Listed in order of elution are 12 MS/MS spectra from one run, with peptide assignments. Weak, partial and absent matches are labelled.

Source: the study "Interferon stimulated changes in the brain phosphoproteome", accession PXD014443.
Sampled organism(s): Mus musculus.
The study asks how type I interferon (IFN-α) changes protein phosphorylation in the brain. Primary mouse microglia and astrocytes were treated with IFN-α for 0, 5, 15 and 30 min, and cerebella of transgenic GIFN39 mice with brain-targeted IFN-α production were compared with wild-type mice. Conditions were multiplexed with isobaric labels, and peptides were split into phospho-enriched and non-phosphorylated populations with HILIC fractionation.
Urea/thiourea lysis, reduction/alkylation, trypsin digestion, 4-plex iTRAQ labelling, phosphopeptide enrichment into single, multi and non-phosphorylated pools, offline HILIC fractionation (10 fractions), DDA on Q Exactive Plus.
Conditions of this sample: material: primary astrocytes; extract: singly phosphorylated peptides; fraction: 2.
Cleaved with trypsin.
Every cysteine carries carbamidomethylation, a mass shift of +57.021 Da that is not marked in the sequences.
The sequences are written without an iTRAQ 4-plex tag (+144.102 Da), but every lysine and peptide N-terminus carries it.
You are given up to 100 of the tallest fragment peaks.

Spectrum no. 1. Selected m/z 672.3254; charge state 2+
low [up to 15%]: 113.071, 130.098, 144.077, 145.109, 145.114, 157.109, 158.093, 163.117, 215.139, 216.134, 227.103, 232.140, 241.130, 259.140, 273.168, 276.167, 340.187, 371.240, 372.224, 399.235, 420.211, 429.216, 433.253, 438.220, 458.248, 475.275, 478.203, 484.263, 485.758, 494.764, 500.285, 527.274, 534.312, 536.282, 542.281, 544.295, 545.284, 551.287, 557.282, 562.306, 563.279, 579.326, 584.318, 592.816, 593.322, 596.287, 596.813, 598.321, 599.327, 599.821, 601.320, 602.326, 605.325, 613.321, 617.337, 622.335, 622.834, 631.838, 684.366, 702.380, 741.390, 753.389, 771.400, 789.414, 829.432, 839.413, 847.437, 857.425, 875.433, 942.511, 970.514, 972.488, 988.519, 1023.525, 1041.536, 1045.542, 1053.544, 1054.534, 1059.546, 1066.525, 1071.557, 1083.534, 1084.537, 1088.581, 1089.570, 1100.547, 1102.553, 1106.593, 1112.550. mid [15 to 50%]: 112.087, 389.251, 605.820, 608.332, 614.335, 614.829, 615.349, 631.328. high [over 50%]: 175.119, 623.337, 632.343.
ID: SSRSS(ph)PELTR
Est. probability: 0.99
Calculated mass: 1342.6364 Da
Mass error: -0.1 ppm
Intensity explained: 48%
Backbone bonds with an ion: 7 of 9
Annotated peaks: 623.337 is p-H3PO4^2, 175.119 is y1, 615.349 is y5, 631.328 is b5-H3PO4, 389.251 is y3, 112.087 is Imm-R-NH3, 475.275 is b3, 158.093 is y1-NH3, 276.167 is y2, 259.140 is y2-NH3, 771.400 is y7-H3PO4, 227.103 is PE internal, 684.366 is y6-H3PO4, 857.425 is b7-H3PO4, 429.216 is b7-H3PO4^2, 145.109 is intact tag, 1071.557 is b9-H3PO4, 458.248 is b3-NH3, 157.109 is y1-H2O, 545.284 is b4-NH3, 598.321 is y5-NH3, 536.282 is b9-H3PO4^2, 340.187 is PEL internal, 562.306 is b4, 534.312 is a4, 232.140 is b1, 372.224 is y3-NH3, 485.758 is b8-H3PO4^2, 500.285 is y4-H2O, 544.295 is b4-H2O, 371.240 is y3-H2O, 478.203 is b7^2, 970.514 is b8-H3PO4, 215.139 is LT internal

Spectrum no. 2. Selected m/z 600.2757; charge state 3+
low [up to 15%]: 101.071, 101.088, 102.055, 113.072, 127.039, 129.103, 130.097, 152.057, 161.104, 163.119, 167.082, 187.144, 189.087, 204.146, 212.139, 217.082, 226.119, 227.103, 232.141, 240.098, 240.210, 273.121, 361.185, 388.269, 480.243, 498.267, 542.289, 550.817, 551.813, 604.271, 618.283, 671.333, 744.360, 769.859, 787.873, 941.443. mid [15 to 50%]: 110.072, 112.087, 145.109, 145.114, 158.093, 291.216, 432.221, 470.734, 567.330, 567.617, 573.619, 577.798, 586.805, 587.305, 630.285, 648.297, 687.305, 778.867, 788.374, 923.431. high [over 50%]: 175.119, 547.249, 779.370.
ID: SEADTLPRS(ph)GEQER
Est. probability: 0.99
Calculated mass: 1797.8016 Da
Mass error: +2.0 ppm
Intensity explained: 45%
Backbone bonds with an ion: 7 of 13
Annotated peaks: 175.119 is y1, 547.249 is b4, 577.798 is y10-H3PO4^2, 112.087 is Imm-R-NH3, 432.221 is b3, 158.093 is y1-NH3, 145.109 is intact tag, 648.297 is b5, 567.617 is p-H3PO4^3, 470.734 is y8-H3PO4^2, 687.305 is y6-H3PO4, 630.285 is b5-H2O, 101.071 is Imm-Q, 232.141 is b1, 361.185 is b2, 102.055 is Imm-E, 618.283 is y5, 204.146 is a1

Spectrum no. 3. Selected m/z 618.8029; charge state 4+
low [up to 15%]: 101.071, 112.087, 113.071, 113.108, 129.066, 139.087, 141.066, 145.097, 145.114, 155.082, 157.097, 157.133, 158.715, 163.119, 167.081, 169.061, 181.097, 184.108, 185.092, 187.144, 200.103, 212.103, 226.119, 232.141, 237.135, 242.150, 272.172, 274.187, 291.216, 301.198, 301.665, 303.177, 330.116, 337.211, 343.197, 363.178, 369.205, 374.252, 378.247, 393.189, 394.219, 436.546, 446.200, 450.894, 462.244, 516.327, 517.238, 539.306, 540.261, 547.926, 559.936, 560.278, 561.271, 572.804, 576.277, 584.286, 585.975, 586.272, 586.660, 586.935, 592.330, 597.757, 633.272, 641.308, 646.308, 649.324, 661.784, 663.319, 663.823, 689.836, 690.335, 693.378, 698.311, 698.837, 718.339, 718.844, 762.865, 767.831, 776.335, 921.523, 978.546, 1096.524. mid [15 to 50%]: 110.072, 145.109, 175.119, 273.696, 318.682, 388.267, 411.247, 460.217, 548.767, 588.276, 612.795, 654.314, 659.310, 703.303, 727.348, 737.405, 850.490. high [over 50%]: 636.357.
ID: SHS(ph)RQASTDAGTAGALTPQHVR
Est. probability: 0.75
Next best: SHSRQAS(ph)TDAGTAGALTPQHVR (0.10); S(ph)HSRQASTDAGTAGALTPQHVR (0.10); SHSRQAST(ph)DAGTAGALTPQHVR (0.05)
Localization is not certain.
Annotated peaks (first sequence): 636.357 is y5, 548.767 is b9-H3PO4^2, 612.795 is b11-H3PO4^2, 175.119 is y1, 110.072 is Imm-H, 727.348 is b14-H3PO4^2, 737.405 is y6, 318.682 is y5^2, 411.247 is y3, 703.303 is b12-H2O^2, 145.109 is intact tag, 850.490 is y7, 663.823 is b12-H3PO4^2 isotope, 597.757 is b9^2, 663.319 is b12-H3PO4^2, 584.286 is b10-H3PO4^2, 539.306 is y4, 698.837 is b13-H3PO4^2, 661.784 is b11^2, 978.546 is y9, 762.865 is b15-H3PO4^2, 369.205 is b2, 633.272 is b10^2, 274.187 is y2, 129.066 is AG internal, 232.141 is b1, 226.119 is PQ internal, 446.200 is b6^2, 394.219 is y3-NH3, 101.071 is Imm-Q, 1096.524 is b9-H3PO4, 363.178 is PQH internal, 237.135 is HV internal, 776.335 is b14^2, 921.523 is y8, 112.087 is Imm-R-NH3, 200.103 is QA internal, 767.831 is b14-NH3^2, 242.150 is GAL internal, 462.244 is PQHV internal, 343.197 is GALT internal

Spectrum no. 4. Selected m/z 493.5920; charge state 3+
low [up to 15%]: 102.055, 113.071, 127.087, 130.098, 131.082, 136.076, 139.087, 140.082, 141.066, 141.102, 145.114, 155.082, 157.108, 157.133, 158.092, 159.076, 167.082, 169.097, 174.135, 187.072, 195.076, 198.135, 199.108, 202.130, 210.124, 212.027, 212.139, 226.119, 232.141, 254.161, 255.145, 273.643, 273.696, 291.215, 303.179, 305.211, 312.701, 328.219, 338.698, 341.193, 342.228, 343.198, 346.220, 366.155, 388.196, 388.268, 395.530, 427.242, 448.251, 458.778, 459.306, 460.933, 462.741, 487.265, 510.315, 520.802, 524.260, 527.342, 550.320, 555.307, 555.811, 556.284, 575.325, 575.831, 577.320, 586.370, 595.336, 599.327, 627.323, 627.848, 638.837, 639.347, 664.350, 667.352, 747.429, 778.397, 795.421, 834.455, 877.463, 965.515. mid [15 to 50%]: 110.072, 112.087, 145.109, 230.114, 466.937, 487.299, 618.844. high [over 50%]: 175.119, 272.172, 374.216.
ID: SAAIVNSPRS(ph)PR
Est. probability: 0.85
Next best: SAAIVNS(ph)PRSPR (0.10)
Localization is not certain.
Calculated mass: 1477.7524 Da
Mass error: +1.2 ppm
Intensity explained: 49%
Backbone bonds with an ion: 8 of 11
Annotated peaks (first sequence): 272.172 is y2, 175.119 is y1, 374.216 is b3, 487.299 is b4, 112.087 is Imm-R-NH3, 145.109 is intact tag, 460.933 is p-H3PO4^3, 255.145 is y2-NH3, 232.141 is b1, 459.306 is a4, 341.193 is y3-H3PO4, 520.802 is b9^2, 158.092 is y1-NH3, 254.161 is y2-H2O, 586.370 is b5, 157.108 is y1-H2O, 303.179 is b2, 795.421 is y7-H3PO4, 555.811 is b10-H3PO4^2 isotope, 575.325 is y11-H3PO4^2, 346.220 is a3, 555.307 is b10-H3PO4^2

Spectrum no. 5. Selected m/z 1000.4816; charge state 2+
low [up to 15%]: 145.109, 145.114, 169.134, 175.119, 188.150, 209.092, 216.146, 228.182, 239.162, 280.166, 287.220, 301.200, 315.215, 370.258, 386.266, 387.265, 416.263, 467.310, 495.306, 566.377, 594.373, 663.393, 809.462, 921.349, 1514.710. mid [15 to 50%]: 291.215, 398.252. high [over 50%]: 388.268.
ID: AVT(ph)PVSQGSNSSSADPK
Est. probability: 0.90
Calculated mass: 1998.9503 Da
Mass error: -0.8 ppm
Intensity explained: 88%
Backbone bonds with an ion: 4 of 16
Annotated peaks: 388.268 is y2, 398.252 is b3-H3PO4, 291.215 is y1, 145.109 is intact tag, 216.146 is b1, 495.306 is b4-H3PO4, 370.258 is y2-H2O, 315.215 is b2, 594.373 is b5-H3PO4, 809.462 is b7-H3PO4, 1514.710 is b15-H3PO4, 188.150 is a1, 287.220 is a2

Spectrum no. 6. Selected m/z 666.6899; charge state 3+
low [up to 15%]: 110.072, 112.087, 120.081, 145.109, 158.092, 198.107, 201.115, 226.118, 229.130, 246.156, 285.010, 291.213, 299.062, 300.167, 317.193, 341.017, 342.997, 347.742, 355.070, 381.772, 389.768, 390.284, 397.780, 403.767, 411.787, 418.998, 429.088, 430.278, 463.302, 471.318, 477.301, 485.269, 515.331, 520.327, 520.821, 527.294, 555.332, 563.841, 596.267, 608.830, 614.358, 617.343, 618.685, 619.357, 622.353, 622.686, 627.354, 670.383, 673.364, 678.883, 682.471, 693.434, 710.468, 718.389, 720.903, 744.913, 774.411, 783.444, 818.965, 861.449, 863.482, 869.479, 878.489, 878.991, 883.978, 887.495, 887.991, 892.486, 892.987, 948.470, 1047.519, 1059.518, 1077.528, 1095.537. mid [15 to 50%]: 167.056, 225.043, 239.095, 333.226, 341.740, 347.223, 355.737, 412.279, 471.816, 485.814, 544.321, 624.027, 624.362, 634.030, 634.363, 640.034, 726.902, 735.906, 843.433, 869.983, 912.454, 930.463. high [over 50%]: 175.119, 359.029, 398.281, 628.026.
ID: RKHLFS(ph)STENLAAR
Est. probability: 0.85
Next best: RKHLFSS(ph)TENLAAR (0.15)
Localization is not certain.
Calculated mass: 1997.0451 Da
Mass error: +1.4 ppm
Intensity explained: 39%
Backbone bonds with an ion: 11 of 13
Annotated peaks (first sequence): 175.119 is y1, 634.363 is p-H3PO4^3 isotope, 485.814 is b5^2, 412.279 is b4^2, 355.737 is b3^2, 634.030 is p-H3PO4^3, 347.223 is b3-NH3^2, 735.906 is b10-H3PO4^2, 544.321 is y5, 930.463 is y9-H3PO4, 843.433 is y8-H2O, 710.468 is b3, 673.364 is y6, 520.327 is b6-H3PO4^2, 563.841 is b7-H3PO4^2, 774.411 is y7, 1077.528 is y10-H3PO4, 158.092 is y1-NH3, 403.767 is b4-NH3^2, 112.087 is Imm-R-NH3, 317.193 is y3, 120.081 is Imm-F, 145.109 is intact tag, 110.072 is Imm-H, 477.301 is b5-NH3^2, 229.130 is y2-NH3, 246.156 is y2, 430.278 is y4, 863.482 is b13-H3PO4^2, 861.449 is y8, 682.471 is a3, 300.167 is y3-NH3, 527.294 is y5-NH3, 693.434 is b3-NH3, 678.883 is b9-H3PO4^2

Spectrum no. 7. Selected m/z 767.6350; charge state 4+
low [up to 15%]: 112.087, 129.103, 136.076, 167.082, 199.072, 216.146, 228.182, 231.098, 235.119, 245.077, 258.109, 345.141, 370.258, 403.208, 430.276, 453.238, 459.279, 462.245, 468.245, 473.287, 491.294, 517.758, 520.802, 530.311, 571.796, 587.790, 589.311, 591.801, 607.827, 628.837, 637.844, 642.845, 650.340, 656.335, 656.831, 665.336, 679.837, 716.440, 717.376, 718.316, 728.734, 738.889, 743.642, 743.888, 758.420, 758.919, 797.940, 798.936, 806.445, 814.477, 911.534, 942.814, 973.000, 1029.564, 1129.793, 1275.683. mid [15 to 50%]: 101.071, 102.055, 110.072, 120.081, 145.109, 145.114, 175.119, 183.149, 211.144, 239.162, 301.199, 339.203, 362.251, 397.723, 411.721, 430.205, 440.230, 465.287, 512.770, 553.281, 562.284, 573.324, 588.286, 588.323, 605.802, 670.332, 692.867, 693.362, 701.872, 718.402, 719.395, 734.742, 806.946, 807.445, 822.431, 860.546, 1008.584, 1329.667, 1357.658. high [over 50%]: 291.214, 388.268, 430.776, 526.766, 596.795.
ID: ASREPHTEASFPLQESES(ph)PKEAK
Est. probability: 0.95
Calculated mass: 3066.5025 Da
Mass error: +2.7 ppm
Intensity explained: 60%
Backbone bonds with an ion: 13 of 22
Annotated peaks: 430.776 is y5^2, 596.795 is b10-H2O^2, 526.766 is b8^2, 291.214 is y1, 562.284 is b9^2, 605.802 is b10^2, 110.072 is Imm-H, 183.149 is PL-CO internal, 807.445 is y12-H3PO4^2 isotope, 670.332 is b11-H2O^2, 145.109 is intact tag, 120.081 is Imm-F, 362.251 is y2, 411.721 is b6^2, 806.946 is y12-H3PO4^2, 860.546 is y5, 701.872 is y10-H3PO4^2, 339.203 is PLQ internal, 101.071 is Imm-Q, 573.324 is y8-H3PO4^2, 588.323 is b4, 465.287 is y6-H3PO4^2, 211.144 is PL internal, 102.055 is Imm-E, 553.281 is b9-H2O^2, 1357.658 is b11, 1329.667 is a11, 822.431 is b6, 235.119 is PH internal, 637.844 is y9-H3PO4^2, 491.294 is y3, 517.758 is b8-H2O^2, 453.238 is b7-H2O^2, 468.245 is PLQE internal, 758.420 is y11-H3PO4^2, 370.258 is PK internal, 462.245 is b7^2, 112.087 is Imm-R-NH3, 258.109 is QE internal, 403.208 is b6-NH3^2, 459.279 is b3, 473.287 is y3-H2O, 345.141 is QES internal, 231.098 is TE internal, 216.146 is b1

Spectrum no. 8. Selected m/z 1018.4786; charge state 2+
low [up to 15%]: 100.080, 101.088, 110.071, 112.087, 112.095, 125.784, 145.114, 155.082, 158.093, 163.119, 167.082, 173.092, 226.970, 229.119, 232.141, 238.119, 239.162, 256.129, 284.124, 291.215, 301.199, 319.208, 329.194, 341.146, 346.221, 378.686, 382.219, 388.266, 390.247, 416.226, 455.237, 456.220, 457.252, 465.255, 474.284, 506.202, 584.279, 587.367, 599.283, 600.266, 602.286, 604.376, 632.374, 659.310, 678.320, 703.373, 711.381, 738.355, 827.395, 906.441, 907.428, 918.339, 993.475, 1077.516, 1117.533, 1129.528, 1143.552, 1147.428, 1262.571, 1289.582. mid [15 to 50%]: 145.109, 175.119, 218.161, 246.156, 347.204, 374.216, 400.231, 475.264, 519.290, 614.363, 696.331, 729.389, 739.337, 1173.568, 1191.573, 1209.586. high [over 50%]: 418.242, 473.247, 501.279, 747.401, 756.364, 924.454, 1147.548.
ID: TTATLDPTS(ph)PAPGEGPSGR
Est. probability: 0.95
Calculated mass: 2034.9381 Da
Mass error: +2.2 ppm
Intensity explained: 71%
Backbone bonds with an ion: 15 of 18
Annotated peaks: 501.279 is b4-H2O, 747.401 is b6, 756.364 is y8, 924.454 is y10, 473.247 is y5, 418.242 is b3, 519.290 is b4, 1191.573 is y13-H3PO4, 246.156 is b1, 218.161 is a1, 347.204 is b2, 145.109 is intact tag, 739.337 is y8-NH3, 614.363 is b5-H2O, 400.231 is b3-H2O, 729.389 is b6-H2O, 175.119 is y1, 632.374 is b5, 390.247 is a3, 993.475 is y11-H3PO4, 416.226 is y4, 827.395 is y9, 659.310 is y7, 1262.571 is b11-H2O, 232.141 is y2, 604.376 is a5, 158.093 is y1-NH3, 907.428 is y10-NH3, 329.194 is b2-H2O, 455.237 is y5-H2O, 456.220 is y5-NH3, 284.124 is PGE internal, 906.441 is y10-H2O, 155.082 is PG internal, 173.092 is TA internal, 738.355 is y8-H2O, 341.146 is PGEG internal, 112.087 is Imm-R-NH3, 602.286 is y6, 319.208 is a2, 584.279 is y6-H2O, 229.119 is LD internal

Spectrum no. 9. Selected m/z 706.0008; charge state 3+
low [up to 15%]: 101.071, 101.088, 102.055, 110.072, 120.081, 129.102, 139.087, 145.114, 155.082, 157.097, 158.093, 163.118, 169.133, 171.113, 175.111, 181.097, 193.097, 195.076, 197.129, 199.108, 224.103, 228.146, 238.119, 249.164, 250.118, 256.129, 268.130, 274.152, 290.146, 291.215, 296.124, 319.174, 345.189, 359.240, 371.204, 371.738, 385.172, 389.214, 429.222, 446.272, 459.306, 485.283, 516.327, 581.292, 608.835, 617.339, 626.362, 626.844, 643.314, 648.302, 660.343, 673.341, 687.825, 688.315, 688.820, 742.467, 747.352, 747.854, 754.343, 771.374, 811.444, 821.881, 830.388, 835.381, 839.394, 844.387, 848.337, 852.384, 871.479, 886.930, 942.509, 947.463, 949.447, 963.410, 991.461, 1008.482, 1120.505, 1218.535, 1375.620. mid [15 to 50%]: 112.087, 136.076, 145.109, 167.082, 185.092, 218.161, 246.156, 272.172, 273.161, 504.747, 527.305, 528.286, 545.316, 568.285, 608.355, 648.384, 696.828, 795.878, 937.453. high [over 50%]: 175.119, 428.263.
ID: TLS(ph)PTPSAEGYQDVRDR
Est. probability: 0.98
Calculated mass: 2114.9756 Da
Mass error: +2.4 ppm
Intensity explained: 65%
Backbone bonds with an ion: 11 of 16
Annotated peaks: 175.119 is y1, 428.263 is b3-H3PO4, 273.161 is y4^2, 246.156 is b1, 167.082 is PS-H2O internal, 696.828 is y12^2, 145.109 is intact tag, 218.161 is a1, 504.747 is y8^2, 795.878 is y14^2, 136.076 is Imm-Y, 112.087 is Imm-R-NH3, 527.305 is y4-H2O, 545.316 is y4, 185.092 is PS internal, 528.286 is y4-NH3, 238.119 is PSA-H2O internal, 101.071 is Imm-Q, 771.374 is y6-NH3, 290.146 is y2, 371.204 is DVR internal, 102.055 is Imm-E, 830.388 is y15-H3PO4^2, 199.108 is PT internal, 626.362 is b5-H3PO4, 157.097 is PS-CO internal, 385.172 is PSAE internal, 886.930 is y16-H3PO4^2, 256.129 is PSA internal, 171.113 is PT-CO internal, 673.341 is p-H3PO4^3, 1375.620 is y12-NH3, 181.097 is PT-H2O internal, 687.825 is y12-H2O^2, 158.093 is y1-NH3, 747.854 is y13^2 isotope, 747.352 is y13^2, 991.461 is y8-NH3, 648.302 is y11^2, 688.820 is y12-NH3^2 isotope, 429.222 is y3-NH3, 688.315 is y12-NH3^2, 1120.505 is y9-NH3, 359.240 is b2, 1008.482 is y8, 643.314 is y5-NH3, 660.343 is y5

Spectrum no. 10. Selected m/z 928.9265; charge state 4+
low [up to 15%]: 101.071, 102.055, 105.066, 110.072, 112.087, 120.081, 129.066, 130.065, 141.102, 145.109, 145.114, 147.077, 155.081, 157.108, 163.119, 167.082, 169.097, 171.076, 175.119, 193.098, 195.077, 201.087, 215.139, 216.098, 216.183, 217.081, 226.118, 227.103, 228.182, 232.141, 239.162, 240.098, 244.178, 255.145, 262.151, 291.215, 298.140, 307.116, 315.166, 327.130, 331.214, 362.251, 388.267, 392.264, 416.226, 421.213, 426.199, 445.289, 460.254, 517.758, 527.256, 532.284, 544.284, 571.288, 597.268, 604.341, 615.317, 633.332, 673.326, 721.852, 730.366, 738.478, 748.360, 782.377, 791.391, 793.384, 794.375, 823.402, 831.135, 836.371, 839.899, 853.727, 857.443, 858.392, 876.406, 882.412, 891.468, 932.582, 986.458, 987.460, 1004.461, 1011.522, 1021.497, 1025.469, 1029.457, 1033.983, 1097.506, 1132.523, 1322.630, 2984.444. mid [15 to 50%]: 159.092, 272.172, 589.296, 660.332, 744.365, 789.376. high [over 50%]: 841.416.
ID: VSEEAESQQWDTSKGDQVS(ph)QNGLPAEQGSPR
Est. probability: 0.90
Calculated mass: 3711.6893 Da
Mass error: -3.3 ppm
Intensity explained: 74%
Backbone bonds with an ion: 18 of 30
Annotated peaks: 841.416 is y8, 789.376 is b6, 660.332 is b5, 589.296 is b4, 159.092 is Imm-W, 272.172 is y2, 744.365 is y7, 101.071 is Imm-Q, 145.109 is intact tag, 421.213 is y8^2, 544.284 is y5, 876.406 is b7, 673.326 is y6, 169.097 is PA internal, 175.119 is y1, 460.254 is b3, 102.055 is Imm-E, 823.402 is y8-H2O, 216.098 is SQ internal, 1011.522 is y10, 255.145 is y2-NH3, 141.102 is PA-CO internal, 298.140 is PAE internal, 416.226 is y4, 1132.523 is b9, 1004.461 is b8, 858.392 is b7-H2O, 244.178 is b1, 426.199 is PAEQ internal, 527.256 is y5-NH3, 1097.506 is b17^2, 216.183 is a1, 987.460 is b8-H2O isotope, 217.081 is SE internal, 532.284 is SKGD internal, 986.458 is b8-H2O, 571.288 is b4-H2O, 112.087 is Imm-R-NH3, 201.087 is EA internal, 331.214 is b2, 157.108 is y1-H2O

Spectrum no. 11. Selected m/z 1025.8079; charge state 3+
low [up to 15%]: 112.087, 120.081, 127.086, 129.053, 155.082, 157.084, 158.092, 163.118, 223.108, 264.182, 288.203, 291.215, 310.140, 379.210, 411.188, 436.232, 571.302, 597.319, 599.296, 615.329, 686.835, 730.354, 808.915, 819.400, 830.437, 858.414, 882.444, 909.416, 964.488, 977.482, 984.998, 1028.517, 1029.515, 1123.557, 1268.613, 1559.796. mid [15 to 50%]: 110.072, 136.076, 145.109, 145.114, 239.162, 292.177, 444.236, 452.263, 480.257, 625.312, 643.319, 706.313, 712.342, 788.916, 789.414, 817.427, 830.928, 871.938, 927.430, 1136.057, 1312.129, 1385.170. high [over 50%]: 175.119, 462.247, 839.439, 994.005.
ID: FSTYSQS(ph)PPDTPSLREQAFYNM(ox)LR
Est. probability: 0.85
Calculated mass: 3074.3967 Da
Mass error: +1.7 ppm
Intensity explained: 43%
Backbone bonds with an ion: 10 of 23
Annotated peaks: 462.247 is b3-H2O, 175.119 is y1, 145.109 is intact tag, 292.177 is b1, 480.257 is b3, 927.430 is b7-H3PO4, 712.342 is y5, 625.312 is b4-H2O, 136.076 is Imm-Y, 643.319 is b4, 452.263 is a3, 1123.557 is y9-CH4SO, 615.329 is a4, 264.182 is a1, 858.414 is b6, 120.081 is Imm-F, 730.354 is b5, 288.203 is y2, 411.188 is PPDT internal, 379.210 is b2, 310.140 is PPD internal, 977.482 is y16^2, 158.092 is y1-NH3, 112.087 is Imm-R-NH3

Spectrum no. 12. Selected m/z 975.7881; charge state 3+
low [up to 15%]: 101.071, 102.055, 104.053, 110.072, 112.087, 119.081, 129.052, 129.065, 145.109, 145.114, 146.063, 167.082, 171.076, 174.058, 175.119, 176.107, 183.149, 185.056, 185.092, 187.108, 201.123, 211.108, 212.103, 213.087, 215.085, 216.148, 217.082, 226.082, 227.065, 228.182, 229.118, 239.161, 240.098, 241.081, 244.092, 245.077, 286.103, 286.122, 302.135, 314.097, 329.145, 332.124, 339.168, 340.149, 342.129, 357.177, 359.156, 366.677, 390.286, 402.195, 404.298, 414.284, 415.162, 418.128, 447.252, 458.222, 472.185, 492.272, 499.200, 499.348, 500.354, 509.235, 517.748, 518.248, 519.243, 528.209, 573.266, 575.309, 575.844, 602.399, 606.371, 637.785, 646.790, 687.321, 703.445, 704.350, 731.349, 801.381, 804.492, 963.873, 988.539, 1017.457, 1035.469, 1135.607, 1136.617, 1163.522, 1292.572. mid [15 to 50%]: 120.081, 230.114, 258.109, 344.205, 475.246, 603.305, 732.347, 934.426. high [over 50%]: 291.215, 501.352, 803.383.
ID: AQMQEAMTQEVSDVFS(ph)DTTTPIK
Est. probability: 0.95
Calculated mass: 2924.3428 Da
Mass error: -0.1 ppm
Intensity explained: 76%
Backbone bonds with an ion: 16 of 22
Annotated peaks: 501.352 is y3, 291.215 is y1, 803.383 is b6, 732.347 is b5, 603.305 is b4, 120.081 is Imm-F, 934.426 is b7, 230.114 is TQ internal, 344.205 is b2, 475.246 is b3, 258.109 is QE internal, 602.399 is y4, 404.298 is y2, 104.053 is Imm-M, 145.109 is intact tag, 359.156 is TQE internal, 1136.617 is y9-H3PO4 isotope, 1135.607 is y9-H3PO4, 302.135 is VSD internal, 703.445 is y5, 1017.457 is b8-H2O, 704.350 is a5, 1035.469 is b8, 988.539 is y8-H3PO4, 447.252 is a3, 187.108 is VS internal, 575.309 is a4, 102.055 is Imm-E, 332.124 is EAM internal, 240.098 is QE-H2O internal, 101.071 is Imm-Q, 357.177 is QEV internal, 1292.572 is b10, 229.118 is EV internal, 211.108 is EV-H2O internal, 804.492 is y6, 212.103 is TQ-H2O internal, 1163.522 is b9, 201.123 is EV-CO internal, 329.145 is QEA internal, 339.168 is QEV-H2O internal, 458.222 is b3-NH3, 217.082 is DT internal, 216.148 is b1